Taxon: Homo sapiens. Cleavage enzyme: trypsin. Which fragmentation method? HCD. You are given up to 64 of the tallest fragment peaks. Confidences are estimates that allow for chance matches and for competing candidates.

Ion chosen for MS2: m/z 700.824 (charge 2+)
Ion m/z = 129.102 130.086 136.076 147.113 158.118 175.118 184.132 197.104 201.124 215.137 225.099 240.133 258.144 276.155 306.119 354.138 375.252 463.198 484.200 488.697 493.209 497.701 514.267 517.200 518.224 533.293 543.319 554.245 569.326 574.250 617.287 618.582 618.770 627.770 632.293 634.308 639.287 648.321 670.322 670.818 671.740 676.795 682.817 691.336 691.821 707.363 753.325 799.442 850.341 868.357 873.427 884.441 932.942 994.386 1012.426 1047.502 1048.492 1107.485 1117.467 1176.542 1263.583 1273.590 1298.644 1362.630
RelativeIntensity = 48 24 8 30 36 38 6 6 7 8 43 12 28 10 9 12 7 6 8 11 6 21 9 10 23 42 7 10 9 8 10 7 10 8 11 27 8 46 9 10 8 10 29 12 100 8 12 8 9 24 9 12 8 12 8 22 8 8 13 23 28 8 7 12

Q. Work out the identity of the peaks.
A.
ion	m/z
y_1 +K	147.113
y_2 +E	276.155
y_5 +GSL	533.293
y_6 +D	648.321
y_8 +HV	884.441
y_9 +Y	1047.502
y_10 +Q(deam)	1176.542
y_11 +S	1263.583
y_11 2+	632.293
b_2 +HS	225.099
b_3 +Q(deam)	354.138
b_4 +Y	517.200
b_6 +HV	753.325
b_7 +D	868.357
b_8 2+ +G	463.198
b_9 +S	1012.426
b_11 2+ +LE	627.770
y_1-H2O	129.102
y_1-NH3	130.086
y_2-H2O	258.144
b_7-H2O	850.341
b_9-H2O	994.386
b_9-H2O 2+	497.701
b_10-H2O	1107.485
b_10-H2O 2+	554.245
b_11-H2O 2+	618.770
a_2	197.104
prec-H2O 2+	691.821
internal SL	201.124
imm Y	136.076

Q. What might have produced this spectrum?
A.
1. HSQ(deam)YHVDGSLEK (firm, 99%)

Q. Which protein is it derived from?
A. Serine/threonine-protein phosphatase PGAM5, mitochondrial (PGAM5, Q96HS1), residues 105 to 116.

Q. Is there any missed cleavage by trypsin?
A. No.